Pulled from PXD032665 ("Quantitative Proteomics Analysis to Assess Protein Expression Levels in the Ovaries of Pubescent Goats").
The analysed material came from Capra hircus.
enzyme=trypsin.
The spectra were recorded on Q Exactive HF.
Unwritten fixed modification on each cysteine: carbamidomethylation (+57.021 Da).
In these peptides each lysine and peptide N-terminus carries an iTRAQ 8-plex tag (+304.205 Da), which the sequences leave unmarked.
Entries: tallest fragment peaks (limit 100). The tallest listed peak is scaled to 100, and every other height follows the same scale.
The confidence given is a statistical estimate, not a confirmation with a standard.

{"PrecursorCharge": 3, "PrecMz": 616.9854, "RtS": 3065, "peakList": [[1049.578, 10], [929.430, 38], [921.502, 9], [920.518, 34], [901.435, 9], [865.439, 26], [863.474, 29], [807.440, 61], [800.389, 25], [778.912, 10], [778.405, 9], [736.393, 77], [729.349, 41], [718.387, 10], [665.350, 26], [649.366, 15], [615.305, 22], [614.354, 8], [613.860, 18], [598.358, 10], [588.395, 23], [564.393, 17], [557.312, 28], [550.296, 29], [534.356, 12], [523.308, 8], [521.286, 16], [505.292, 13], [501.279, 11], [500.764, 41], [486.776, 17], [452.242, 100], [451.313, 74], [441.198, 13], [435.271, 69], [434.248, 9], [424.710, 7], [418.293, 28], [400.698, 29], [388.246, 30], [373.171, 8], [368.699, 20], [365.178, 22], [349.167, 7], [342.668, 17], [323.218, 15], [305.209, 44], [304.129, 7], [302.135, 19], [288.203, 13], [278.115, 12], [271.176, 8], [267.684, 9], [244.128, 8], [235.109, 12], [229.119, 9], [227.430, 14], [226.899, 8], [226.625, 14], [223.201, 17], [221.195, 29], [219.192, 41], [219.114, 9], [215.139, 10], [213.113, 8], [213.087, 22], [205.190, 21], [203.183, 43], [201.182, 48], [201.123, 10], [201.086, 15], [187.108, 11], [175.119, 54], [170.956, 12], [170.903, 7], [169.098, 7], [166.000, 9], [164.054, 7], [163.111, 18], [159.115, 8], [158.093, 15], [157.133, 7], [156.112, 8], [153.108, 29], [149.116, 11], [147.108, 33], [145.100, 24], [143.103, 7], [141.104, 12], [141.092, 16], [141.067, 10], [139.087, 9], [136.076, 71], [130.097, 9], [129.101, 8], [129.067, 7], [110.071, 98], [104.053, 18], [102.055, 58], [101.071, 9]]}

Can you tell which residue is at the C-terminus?
R = arginine.

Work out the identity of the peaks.
175.119: y1 +R, 288.203: y2 +L, 435.271: y3 +F, 550.296: y4 +D, 649.366: y5 +V, 736.393: y6 +S, 368.699: y6(2+), 807.440: y7 +A, 920.518: y8 +L, 1049.578: y9 +E, 452.242: b1 +M(+15.99), 615.305: b2 +Y, 729.349: b3 +N, 800.389: b4 +A, 929.430: b5 +E, 158.093: y1-17, 271.176: y2-17, 718.387: y6-18, 665.350: b3-64, 865.439: b5-64, 901.435: a5, 302.135: internal SVD, 373.171: internal ASVD, 102.055: immonium E, 104.053: immonium M, 136.076: immonium Y

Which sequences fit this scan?
M(+15.99)YNAELASVDFLR (very strong)

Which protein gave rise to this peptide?
Serpin family B member 1 (SERPINB1, A0A452F548), residues 123 to 135 (other genes whose proteins hold it: 1).

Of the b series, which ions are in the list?
b1, b2, b3, b4 and b5.

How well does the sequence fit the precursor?
-2.7 ppm, based on a calculated m/z of 616.9871.